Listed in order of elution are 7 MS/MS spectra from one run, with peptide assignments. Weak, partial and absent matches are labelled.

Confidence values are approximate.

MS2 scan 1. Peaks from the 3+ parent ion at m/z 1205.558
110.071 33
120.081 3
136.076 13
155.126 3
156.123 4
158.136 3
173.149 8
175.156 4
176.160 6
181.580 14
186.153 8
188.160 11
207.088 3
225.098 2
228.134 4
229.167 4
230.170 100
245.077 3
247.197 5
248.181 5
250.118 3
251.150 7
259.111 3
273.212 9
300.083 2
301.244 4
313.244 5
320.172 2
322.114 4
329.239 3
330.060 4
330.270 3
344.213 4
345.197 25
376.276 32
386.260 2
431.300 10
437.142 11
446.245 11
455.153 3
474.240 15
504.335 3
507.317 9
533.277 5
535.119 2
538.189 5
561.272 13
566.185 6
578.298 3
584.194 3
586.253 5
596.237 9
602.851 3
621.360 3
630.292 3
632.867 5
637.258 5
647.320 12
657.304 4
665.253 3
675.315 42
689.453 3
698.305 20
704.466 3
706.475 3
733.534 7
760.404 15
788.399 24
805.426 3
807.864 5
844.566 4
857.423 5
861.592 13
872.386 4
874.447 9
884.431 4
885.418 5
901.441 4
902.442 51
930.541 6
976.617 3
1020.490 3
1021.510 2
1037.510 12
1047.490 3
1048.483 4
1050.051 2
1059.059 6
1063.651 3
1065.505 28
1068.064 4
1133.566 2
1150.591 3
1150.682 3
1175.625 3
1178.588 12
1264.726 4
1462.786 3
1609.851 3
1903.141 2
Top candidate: (+229.16)-DESNLNYLHS(+79.97)DDEVFM(+15.99)DNSSDQK(+229.16)K(+229.16) via the M+1 peak (high)
Chemical formula: C141[13C]12H237N35[15N]3O58PS; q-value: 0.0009
Annotation: 376.276 is y1 | 733.534 is y2 | 861.592 is y3 | 431.300 is y3++ | 976.617 is y4 | 1063.651 is y5 | 1150.682 is y6 | 1264.726 is y7 | 632.867 is y7++ | 345.197 is b1 | 474.240 is b2 | 561.272 is b3 | 675.315 is b4 | 788.399 is b5 | 902.442 is b6 | 1065.505 is b7 | 1178.588 is b8 | 844.566 is y3-NH3 | 1462.786 is y9-CH4SO | 1609.851 is y10-CH4SO | 657.304 is b4-H2O | 884.431 is b6-H2O | 885.418 is b6-NH3 | 1047.490 is b7-H2O | 1048.483 is b7-NH3 | 807.864 is b12-H3PO4++ | 872.386 is b13-H3PO4++ | 446.245 is a2 | 533.277 is a3 | 647.320 is a4 | 760.404 is a5 | 874.447 is a6 | 1037.510 is a7 | 1150.591 is a8 | 228.134 is NL internal | 245.077 is DE internal | 251.150 is LH internal | 535.119 is HS(+79.97)DD internal | 110.071 is imm. H | 120.081 is imm. F | 136.076 is imm. Y | 230.170 is whole tag

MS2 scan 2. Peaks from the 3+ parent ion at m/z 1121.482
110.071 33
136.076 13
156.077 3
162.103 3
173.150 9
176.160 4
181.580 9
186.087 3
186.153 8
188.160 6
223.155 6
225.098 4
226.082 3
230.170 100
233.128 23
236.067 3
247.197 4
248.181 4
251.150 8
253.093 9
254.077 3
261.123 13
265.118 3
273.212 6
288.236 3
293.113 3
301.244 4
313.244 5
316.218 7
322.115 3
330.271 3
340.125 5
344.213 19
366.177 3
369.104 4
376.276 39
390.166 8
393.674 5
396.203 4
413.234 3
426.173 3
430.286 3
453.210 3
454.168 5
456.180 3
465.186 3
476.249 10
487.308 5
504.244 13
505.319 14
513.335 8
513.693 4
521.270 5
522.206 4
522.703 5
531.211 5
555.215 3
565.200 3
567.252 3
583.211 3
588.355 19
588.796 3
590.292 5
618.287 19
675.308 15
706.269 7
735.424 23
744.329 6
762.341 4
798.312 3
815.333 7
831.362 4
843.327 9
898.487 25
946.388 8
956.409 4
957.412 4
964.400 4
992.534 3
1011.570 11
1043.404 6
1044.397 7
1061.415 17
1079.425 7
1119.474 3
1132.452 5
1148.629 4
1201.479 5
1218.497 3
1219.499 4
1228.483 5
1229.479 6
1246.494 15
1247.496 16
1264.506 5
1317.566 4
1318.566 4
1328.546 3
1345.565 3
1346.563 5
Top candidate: (+229.16)-NC(+57.02)NGSSDDANVPYENSDHLY(+79.97)FM(+15.99)EK(+229.16) via the M+2 peak (very low) / (+229.16)-NC(+57.02)NGSSDDANVPYENS(+79.97)DHLYFM(+15.99)EK(+229.16) via the M+2 peak (very low) / (+229.16)-NC(+57.02)NGSS(+79.97)DDANVPYENSDHLYFM(+15.99)EK(+229.16) via the M+2 peak (very low) / (+229.16)-NC(+57.02)NGSSDDANVPY(+79.97)ENSDHLYFM(+15.99)EK(+229.16) via the M+2 peak (very low)
Same sequence; the site is what is uncertain.
Annotation under the best match: 376.276 is y1 | 505.319 is y2 | 344.213 is b1 | 504.244 is b2 | 618.287 is b3 | 675.308 is b4 | 762.341 is b5 | 964.400 is b7 | 1079.425 is b8 | 1264.506 is b10 | 487.308 is y2-H2O | 588.355 is y3-CH4SO | 735.424 is y4-CH4SO | 744.329 is b5-H2O | 831.362 is b6-H2O | 946.388 is b7-H2O | 1061.415 is b8-H2O | 1132.452 is b9-H2O | 1246.494 is b10-H2O | 1345.565 is b11-H2O | 316.218 is a1 | 476.249 is a2 | 590.292 is a3 | 322.115 is SDH-H2O internal | 340.125 is SDH internal | 366.177 is DHL internal | 390.166 is PYE internal | 453.210 is SDHL internal | 454.168 is NSDH internal | 706.269 is PYENSD internal | 110.071 is imm. H | 136.076 is imm. Y | 230.170 is whole tag | 1247.496 is b10-H2O iso1 | 1346.563 is b11-H2O iso1

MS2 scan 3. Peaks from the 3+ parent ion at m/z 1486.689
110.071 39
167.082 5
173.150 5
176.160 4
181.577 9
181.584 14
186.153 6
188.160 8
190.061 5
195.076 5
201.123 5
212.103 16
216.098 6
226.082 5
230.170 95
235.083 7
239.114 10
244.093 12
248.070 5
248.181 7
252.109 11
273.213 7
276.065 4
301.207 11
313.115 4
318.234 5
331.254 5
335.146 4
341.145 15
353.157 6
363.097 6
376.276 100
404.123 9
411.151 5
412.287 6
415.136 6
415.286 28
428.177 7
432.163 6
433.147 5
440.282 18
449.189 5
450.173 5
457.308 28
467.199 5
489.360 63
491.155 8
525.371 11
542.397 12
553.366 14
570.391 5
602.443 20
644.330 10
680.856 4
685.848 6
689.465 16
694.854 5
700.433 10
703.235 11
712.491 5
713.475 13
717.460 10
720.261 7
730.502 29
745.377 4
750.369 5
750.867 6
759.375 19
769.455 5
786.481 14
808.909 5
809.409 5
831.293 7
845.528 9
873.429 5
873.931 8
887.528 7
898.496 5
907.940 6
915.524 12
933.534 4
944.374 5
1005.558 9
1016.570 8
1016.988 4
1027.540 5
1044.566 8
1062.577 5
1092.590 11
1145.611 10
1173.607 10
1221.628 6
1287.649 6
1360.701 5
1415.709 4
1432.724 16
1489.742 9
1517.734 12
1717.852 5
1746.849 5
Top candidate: (+229.16)-ARIFS(+79.97)EEENTEVESAENNHTNSLNPNESC(+57.02)DQIIK(+229.16) via the M+1 peak (low) / (+229.16)-ARIFSEEENT(+79.97)EVESAENNHTNSLNPNESC(+57.02)DQIIK(+229.16) via the M+1 peak (low)
Same sequence; the site is what is uncertain.
Annotation under the best match: 376.276 is y1 | 489.360 is y2 | 602.443 is y3 | 730.502 is y4 | 845.528 is y5 | 1005.558 is y6 | 1092.590 is y7 | 1221.628 is y8 | 1432.724 is y10 | 301.207 is b1 | 457.308 is b2 | 570.391 is b3 | 717.460 is b4 | 712.491 is y4-H2O | 713.475 is y4-NH3 | 1415.709 is y10-NH3 | 440.282 is b2-NH3 | 553.366 is b3-NH3 | 700.433 is b4-NH3 | 786.481 is b5-H3PO4 | 915.524 is b6-H3PO4 | 1044.566 is b7-H3PO4 | 1173.607 is b8-H3PO4 | 1287.649 is b9-H3PO4 | 644.330 is b9-H3PO4++ | 694.854 is b10-H3PO4++ | 1517.734 is b11-H3PO4 | 759.375 is b11-H3PO4++ | 808.909 is b12-H3PO4++ | 873.429 is b13-H3PO4++ | 1016.988 is b16-H3PO4++ | 273.213 is a1 | 542.397 is a3 | 689.465 is a4 | 201.123 is SL internal | 212.103 is NP internal | 216.098 is NT internal | 226.082 is EN-H2O internal | 239.114 is HT internal | 244.093 is EN internal | 248.070 is SC(+57.02) internal | 252.109 is NH internal | 276.065 is C(+57.02)D internal | 335.146 is NHT-H2O internal | 341.145 is PNE internal | 353.157 is NHT internal | 363.097 is SC(+57.02)D internal | 404.123 is C(+57.02)DQ internal | 428.177 is PNES internal | 467.199 is NNHT internal | 491.155 is NESC(+57.02) internal | 703.235 is PNESC(+57.02)D internal | 110.071 is imm. H | 230.170 is whole tag | 809.409 is b12-H3PO4++ iso1 | 873.931 is b13-H3PO4++ iso1

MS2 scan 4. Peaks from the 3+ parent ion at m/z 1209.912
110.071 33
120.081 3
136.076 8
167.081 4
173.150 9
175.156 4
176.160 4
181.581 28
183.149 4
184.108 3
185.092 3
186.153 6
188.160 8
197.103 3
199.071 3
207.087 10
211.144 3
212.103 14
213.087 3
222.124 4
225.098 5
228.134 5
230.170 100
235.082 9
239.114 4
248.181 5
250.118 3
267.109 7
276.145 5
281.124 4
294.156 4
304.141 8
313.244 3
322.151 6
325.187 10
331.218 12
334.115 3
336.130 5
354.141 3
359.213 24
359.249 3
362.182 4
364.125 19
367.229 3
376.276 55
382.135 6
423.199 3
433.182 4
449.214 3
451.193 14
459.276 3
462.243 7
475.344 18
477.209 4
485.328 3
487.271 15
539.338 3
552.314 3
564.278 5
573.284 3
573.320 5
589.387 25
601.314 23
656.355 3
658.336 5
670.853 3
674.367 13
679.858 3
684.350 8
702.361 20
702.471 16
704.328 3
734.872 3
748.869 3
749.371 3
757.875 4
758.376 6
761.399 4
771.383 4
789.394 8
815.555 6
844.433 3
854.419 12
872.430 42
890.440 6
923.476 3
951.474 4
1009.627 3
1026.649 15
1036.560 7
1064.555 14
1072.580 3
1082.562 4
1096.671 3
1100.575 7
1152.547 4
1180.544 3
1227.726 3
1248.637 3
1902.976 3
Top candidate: (+229.16)-EQNTSTPLPS(+79.97)HEIQTES(+79.97)MNSPNLLNVK(+229.16) via the M+1 peak (very low) / (+229.16)-EQNTSTPLPS(+79.97)HEIQT(+79.97)ESMNSPNLLNVK(+229.16) via the M+1 peak (very low) / (+229.16)-EQNTSTPLPSHEIQT(+79.97)ES(+79.97)MNSPNLLNVK(+229.16) via the M+1 peak (very low) / (+229.16)-EQNTSTPLPS(+79.97)HEIQTESMNS(+79.97)PNLLNVK(+229.16) via the M+1 peak (very low)
Same sequence; the site is what is uncertain.
Annotation under the best match: 376.276 is y1 | 475.344 is y2 | 589.387 is y3 | 702.471 is y4 | 815.555 is y5 | 1026.649 is y7 | 1227.726 is y9 | 359.213 is b1 | 487.271 is b2 | 601.314 is b3 | 702.361 is b4 | 789.394 is b5 | 890.440 is b6 | 1100.575 is b8 | 359.249 is y1-NH3 | 1009.627 is y7-NH3 | 684.350 is b4-H2O | 771.383 is b5-H2O | 872.430 is b6-H2O | 1082.562 is b8-H2O | 331.218 is a1 | 459.276 is a2 | 573.320 is a3 | 674.367 is a4 | 761.399 is a5 | 1072.580 is a8 | 167.081 is SP-H2O internal | 183.149 is PL-CO internal | 184.108 is PN-CO internal | 185.092 is SP internal | 211.144 is PL internal | 212.103 is PN internal | 228.134 is NL internal | 239.114 is HE-CO internal | 267.109 is HE internal | 325.187 is PNL internal | 552.314 is PNLLN internal | 110.071 is imm. H | 230.170 is whole tag

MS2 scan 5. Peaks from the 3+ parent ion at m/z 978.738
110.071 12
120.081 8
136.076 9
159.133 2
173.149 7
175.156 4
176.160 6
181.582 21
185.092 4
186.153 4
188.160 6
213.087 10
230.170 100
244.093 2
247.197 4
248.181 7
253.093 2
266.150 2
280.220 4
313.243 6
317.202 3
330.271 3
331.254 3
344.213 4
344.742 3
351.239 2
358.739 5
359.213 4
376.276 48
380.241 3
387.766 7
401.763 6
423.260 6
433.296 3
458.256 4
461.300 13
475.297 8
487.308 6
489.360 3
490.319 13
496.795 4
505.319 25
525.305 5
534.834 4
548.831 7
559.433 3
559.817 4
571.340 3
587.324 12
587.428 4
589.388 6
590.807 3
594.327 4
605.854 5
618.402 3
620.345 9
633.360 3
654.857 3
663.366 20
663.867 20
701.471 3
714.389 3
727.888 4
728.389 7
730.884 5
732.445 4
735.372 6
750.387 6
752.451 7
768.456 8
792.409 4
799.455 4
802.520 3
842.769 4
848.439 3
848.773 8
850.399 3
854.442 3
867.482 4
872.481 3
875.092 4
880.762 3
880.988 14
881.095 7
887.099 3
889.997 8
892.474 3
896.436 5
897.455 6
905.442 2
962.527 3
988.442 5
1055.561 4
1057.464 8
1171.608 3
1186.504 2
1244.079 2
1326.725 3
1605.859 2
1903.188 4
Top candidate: (+229.16)-K(+229.16)NTFFNDEES(+79.97)S(+79.97)S(+79.97)DDDEK(+229.16) (high)
Chemical formula: C106[13C]12H182N24[15N]3O53P3; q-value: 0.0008
Annotation: 376.276 is y1 | 505.319 is y2 | 620.345 is y3 | 735.372 is y4 | 850.399 is y5 | 587.428 is b1 | 701.471 is b2 | 351.239 is b2++ | 802.520 is b3 | 401.763 is b3++ | 475.297 is b4++ | 548.831 is b5++ | 605.854 is b6++ | 663.366 is b7++ | 727.888 is b8++ | 792.409 is b9++ | 487.308 is y2-H2O | 654.857 is b7-NH3++ | 559.433 is a1 | 120.081 is imm. F | 230.170 is whole tag | 663.867 is b7++ iso1

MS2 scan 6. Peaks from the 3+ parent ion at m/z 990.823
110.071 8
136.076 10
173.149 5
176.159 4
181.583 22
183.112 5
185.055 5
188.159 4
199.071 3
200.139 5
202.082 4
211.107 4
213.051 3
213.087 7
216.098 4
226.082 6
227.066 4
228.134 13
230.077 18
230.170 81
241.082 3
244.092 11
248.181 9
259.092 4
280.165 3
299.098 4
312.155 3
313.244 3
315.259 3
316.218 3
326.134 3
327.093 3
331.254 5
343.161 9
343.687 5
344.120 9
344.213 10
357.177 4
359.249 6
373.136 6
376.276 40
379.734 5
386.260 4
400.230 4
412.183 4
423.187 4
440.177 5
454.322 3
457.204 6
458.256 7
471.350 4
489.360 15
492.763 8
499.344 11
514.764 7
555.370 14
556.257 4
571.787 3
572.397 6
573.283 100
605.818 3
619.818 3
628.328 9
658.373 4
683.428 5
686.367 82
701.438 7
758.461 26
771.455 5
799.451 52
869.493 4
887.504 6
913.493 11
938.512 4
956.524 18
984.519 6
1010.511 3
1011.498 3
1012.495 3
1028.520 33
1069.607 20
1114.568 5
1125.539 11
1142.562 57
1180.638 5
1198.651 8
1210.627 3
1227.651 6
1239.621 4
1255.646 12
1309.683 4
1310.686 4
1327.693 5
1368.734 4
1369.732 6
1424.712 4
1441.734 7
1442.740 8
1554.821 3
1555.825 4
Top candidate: (+229.16)-NNDLITMLTIPNHY(+79.97)M(+15.99)NYGYK(+229.16) via the M+1 peak (very low) / (+229.16)-NNDLITMLTIPNHYM(+15.99)NY(+79.97)GYK(+229.16) via the M+1 peak (very low) / (+229.16)-NNDLITMLTIPNHYM(+15.99)NYGY(+79.97)K(+229.16) via the M+1 peak (very low) / (+229.16)-NNDLIT(+79.97)MLTIPNHYM(+15.99)NYGYK(+229.16) via the M+1 peak (very low)
Same sequence; the site is what is uncertain.
Annotation under the best match: 376.276 is y1 | 344.213 is b1 | 458.256 is b2 | 573.283 is b3 | 686.367 is b4 | 799.451 is b5 | 359.249 is y1-NH3 | 556.257 is b3-NH3 | 1227.651 is b9-H2O | 316.218 is a1 | 658.373 is a4 | 771.455 is a5 | 343.161 is NDL internal | 110.071 is imm. H | 136.076 is imm. Y | 230.170 is whole tag

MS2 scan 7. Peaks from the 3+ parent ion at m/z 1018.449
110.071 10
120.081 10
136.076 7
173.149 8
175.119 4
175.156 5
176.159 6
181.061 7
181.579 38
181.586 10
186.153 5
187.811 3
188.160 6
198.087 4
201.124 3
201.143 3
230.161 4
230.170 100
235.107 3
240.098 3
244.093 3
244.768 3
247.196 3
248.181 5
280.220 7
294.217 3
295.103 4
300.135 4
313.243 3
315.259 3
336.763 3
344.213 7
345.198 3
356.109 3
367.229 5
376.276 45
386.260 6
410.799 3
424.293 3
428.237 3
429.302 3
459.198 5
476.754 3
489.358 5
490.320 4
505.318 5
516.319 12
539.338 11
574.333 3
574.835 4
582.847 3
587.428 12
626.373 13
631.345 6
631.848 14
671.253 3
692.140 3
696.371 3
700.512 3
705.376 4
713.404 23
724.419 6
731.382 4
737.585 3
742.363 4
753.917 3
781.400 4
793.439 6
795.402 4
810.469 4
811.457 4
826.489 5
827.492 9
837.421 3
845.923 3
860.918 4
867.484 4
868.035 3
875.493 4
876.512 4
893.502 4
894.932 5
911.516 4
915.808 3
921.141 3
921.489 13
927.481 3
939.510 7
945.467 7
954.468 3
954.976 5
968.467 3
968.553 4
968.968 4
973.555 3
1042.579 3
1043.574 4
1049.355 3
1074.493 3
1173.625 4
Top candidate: (+229.16)-K(+229.16)IFS(+79.97)DDDES(+79.97)EES(+79.97)FLSSYK(+229.16) (fairly high)
Chemical formula: C117[13C]12H199N23[15N]3O52P3; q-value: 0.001
Annotation: 376.276 is y1 | 539.338 is y2 | 626.373 is y3 | 713.404 is y4 | 826.489 is y5 | 973.555 is y6 | 587.428 is b1 | 294.217 is b1++ | 700.512 is b2 | 424.293 is b3++ | 696.371 is y4-NH3 | 1042.579 is y7-H3PO4 | 516.319 is b5-H3PO4++ | 631.345 is b7-H3PO4++ | 120.081 is imm. F | 136.076 is imm. Y | 230.170 is whole tag | 1043.574 is y7-H3PO4 iso1

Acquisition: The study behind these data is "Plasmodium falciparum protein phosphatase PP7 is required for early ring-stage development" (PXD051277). Species: Plasmodium falciparum 3D7. Sample details: strain: 3D7 DiCre PP7-HA:loxP; material: schizonts (saponin-lysed parasite pellet); medium: RPMI 1640 with Albumax II in human erythrocytes; extract: SMOAC phosphopeptide enrichment, basic reversed-phase fractionation; tmt channels: vehicle (DMSO) vs rapamycin-induced PP7 disruption, 5 each; fraction: fraction 4. Proteins were proteolysed with trypsin. Instrument and fragmentation method: Orbitrap Eclipse, HCD.